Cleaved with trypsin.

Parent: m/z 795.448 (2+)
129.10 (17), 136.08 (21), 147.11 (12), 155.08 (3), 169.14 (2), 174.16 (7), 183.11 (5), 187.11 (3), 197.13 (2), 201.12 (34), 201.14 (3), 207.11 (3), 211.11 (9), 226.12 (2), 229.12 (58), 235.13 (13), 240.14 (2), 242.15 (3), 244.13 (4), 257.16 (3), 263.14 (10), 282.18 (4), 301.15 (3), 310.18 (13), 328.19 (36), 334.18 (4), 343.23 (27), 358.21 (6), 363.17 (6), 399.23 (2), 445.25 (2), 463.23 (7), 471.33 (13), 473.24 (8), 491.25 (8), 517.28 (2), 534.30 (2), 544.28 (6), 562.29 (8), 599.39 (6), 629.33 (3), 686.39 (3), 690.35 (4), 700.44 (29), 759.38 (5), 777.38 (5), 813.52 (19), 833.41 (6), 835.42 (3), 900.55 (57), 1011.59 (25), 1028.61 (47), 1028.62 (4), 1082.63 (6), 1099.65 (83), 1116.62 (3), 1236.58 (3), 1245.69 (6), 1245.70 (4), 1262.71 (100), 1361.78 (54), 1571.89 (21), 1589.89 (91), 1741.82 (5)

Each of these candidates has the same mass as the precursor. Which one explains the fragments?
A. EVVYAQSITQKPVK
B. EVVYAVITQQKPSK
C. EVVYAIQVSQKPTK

A, that is, EVVYAQSITQKPVK. Counting the matched b and y ions gives 17 for A, 9 for B and 10 for C.

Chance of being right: 99%
Fragment assignments: y1 = 147.11; y3 = 343.23; y4 = 471.33; y5 = 599.39; y6 = 700.44; y7 = 813.52; y8 = 900.55; y9 = 1028.61; y10 = 1099.65; y11 = 1262.71; y12 = 1361.78; b2 = 229.12; b3 = 328.19; b4 = 491.25; b5 = 562.29; b6 = 690.35; b7 = 777.38; y1-H2O = 129.10; y9-NH3 = 1011.59; y10-NH3 = 1082.63; y11-NH3 = 1245.69; b2-H2O = 211.11; b3-H2O = 310.18; b4-H2O = 473.24; b5-H2O = 544.28; a2 = 201.12; precursor = 1589.89; int PV-CO = 169.14; int PV = 197.13; int QK = 257.16; int VY = 263.14; int VYA = 334.18; int TQK = 358.21; int YAQ = 363.17; imm. Y = 136.08